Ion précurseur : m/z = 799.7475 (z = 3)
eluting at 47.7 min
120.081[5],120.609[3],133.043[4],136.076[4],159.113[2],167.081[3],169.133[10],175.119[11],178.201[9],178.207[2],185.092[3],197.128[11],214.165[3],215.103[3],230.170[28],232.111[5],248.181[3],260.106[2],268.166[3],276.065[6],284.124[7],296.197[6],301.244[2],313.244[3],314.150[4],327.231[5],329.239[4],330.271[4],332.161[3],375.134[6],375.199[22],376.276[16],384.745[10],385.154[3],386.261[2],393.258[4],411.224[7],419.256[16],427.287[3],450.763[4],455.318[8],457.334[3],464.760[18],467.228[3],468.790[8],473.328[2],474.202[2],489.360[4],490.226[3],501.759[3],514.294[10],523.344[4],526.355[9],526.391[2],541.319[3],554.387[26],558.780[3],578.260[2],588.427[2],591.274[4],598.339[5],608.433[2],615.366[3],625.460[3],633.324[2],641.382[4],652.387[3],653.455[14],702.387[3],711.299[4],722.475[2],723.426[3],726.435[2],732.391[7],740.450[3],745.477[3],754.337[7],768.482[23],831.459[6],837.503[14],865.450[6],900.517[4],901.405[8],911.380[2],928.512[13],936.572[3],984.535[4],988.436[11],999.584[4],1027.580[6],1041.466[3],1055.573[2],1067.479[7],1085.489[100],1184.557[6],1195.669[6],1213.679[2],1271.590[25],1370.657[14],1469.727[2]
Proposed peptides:
1) K[+229.1629]PVVDC[+57.0215]VVSVPSFYTDAER: near certain, 99%
Molecular formula: C104[13C]4H170N25[15N]O33S
Calculated monoisotopic mass: 2396.2249 Da
Share of listed intensity explained: 70%
Measured neutral mass: 2396.221 Da
Stretches of unproven order: K1-P2, A17-E18
Explained peaks: 175.119 is y1, 375.199 is y3, 490.226 is y4, 591.274 is y5, 754.337 is y6, 901.405 is y7, 988.436 is y8, 1085.489 is y9, 1184.557 is y10, 1271.590 is y11, 1370.657 is y12, 1469.727 is y13, 455.318 is b2, 554.387 is b3, 653.455 is b4, 327.231 is b4^2, 768.482 is b5, 384.745 is b5^2, 928.512 is b6, 464.760 is b6^2, 1027.580 is b7, 514.294 is b7^2, 1213.679 is b9, 1067.479 is y9-H2O, 1195.669 is b9-H2O, 598.339 is b9-H2O^2, 330.271 is a1, 526.391 is a3, 625.460 is a4, 900.517 is a6, 999.584 is a7, 167.081 is PS-H2O internal, 169.133 is PV-CO internal, 185.092 is PS internal, 197.128 is PV internal, 215.103 is VD internal, 232.111 is C[+57.0215]V-CO internal, 260.106 is C[+57.0215]V internal, 276.065 is DC[+57.0215] internal, 296.197 is PVV internal, 314.150 is PSF-H2O internal, 332.161 is PSF internal, 375.134 is VDC[+57.0215] internal, 411.224 is PVVD internal, 474.202 is VVDC[+57.0215] internal, 711.299 is PSFYTD internal, 120.081 is imm F, 133.043 is imm C(cam), 136.076 is imm Y, 230.170 is whole tag

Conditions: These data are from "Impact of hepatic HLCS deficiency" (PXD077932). The sample was obtained from Mus musculus. Conditions of this sample: run type: fraction series; material: liver; genotype: Hlcs floxed; time: 24 h fasted; tmt mix: eGFP-injected control and iCre-injected Hlcs liver knockout; fraction: 1. The digestion used trypsin. The spectra come from Orbitrap Fusion Lumos, and fragmentation was by HCD.